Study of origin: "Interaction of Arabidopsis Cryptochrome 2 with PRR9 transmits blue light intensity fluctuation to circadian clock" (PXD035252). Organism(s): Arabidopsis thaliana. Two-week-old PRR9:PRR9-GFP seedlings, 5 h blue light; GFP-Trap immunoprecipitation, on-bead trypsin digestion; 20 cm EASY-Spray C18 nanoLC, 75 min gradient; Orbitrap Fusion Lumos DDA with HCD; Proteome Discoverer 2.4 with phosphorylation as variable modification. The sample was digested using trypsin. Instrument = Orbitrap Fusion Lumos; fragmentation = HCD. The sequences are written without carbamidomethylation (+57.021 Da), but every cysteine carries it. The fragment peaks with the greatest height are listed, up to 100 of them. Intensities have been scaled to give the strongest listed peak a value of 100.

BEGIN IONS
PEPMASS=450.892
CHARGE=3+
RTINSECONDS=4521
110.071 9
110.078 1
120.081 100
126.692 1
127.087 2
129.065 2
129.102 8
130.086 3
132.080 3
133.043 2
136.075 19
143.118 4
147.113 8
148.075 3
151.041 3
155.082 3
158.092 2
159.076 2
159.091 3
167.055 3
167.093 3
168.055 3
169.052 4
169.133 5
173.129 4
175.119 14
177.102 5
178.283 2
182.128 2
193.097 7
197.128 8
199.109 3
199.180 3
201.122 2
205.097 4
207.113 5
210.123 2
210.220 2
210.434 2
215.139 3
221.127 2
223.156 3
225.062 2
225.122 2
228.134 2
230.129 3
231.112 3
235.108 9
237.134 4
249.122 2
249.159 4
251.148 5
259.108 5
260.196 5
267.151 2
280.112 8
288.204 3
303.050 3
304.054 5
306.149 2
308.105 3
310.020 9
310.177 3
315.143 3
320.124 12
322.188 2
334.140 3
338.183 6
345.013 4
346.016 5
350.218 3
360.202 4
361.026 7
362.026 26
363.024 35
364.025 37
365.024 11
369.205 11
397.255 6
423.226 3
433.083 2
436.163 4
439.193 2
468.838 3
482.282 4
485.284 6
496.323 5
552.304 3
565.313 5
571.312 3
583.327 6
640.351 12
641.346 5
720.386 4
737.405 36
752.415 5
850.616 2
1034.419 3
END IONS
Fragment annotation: y1 +R 175.119, y2 +I 288.204, y4 +GH 482.282, y5 +T 583.327, y6 +G 640.351, y7 +P 737.405, y7^2+ 369.205, b2 +FG 205.097, b3 +D 320.124, y1-17 158.092, y5-18 565.313, y7-17 720.386, y7-18^2+ 360.202, a2 177.102, H immonium 110.071, F immonium 120.081
Possible peptides:
- FGDFFPGTGHIR, secure
Mods: none; Molecular formula: C64H87N17O16; Monoisotopic mass: 1349.6517 Da; Cleavages seen: 8 of 11; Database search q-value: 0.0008